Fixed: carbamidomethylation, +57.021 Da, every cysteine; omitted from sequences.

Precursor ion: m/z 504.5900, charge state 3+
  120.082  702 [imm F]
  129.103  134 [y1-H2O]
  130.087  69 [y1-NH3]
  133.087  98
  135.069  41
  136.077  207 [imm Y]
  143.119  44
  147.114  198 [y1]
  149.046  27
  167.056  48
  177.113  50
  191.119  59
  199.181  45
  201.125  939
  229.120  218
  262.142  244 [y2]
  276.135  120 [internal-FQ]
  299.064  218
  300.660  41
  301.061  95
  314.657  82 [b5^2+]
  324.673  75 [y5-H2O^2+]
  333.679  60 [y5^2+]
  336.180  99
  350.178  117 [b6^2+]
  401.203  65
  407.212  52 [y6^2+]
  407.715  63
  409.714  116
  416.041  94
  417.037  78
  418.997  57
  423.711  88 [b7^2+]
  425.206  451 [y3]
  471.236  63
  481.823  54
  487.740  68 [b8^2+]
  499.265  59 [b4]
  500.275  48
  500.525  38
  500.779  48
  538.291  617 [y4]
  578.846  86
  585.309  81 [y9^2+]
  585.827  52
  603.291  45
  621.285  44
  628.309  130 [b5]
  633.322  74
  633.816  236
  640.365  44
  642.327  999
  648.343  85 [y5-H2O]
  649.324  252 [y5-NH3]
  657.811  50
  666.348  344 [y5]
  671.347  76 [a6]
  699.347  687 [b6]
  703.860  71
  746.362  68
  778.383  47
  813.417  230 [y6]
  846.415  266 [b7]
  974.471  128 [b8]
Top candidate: DNIREAFQIYDK
Match probability: 0.80
Other contenders: DINREAFQIYDK (confidence 0.20)
Observed mass: 1510.748 Da

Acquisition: Sample origin: Homo sapiens. The digestion used trypsin. MS/MS fragmentation: HCD.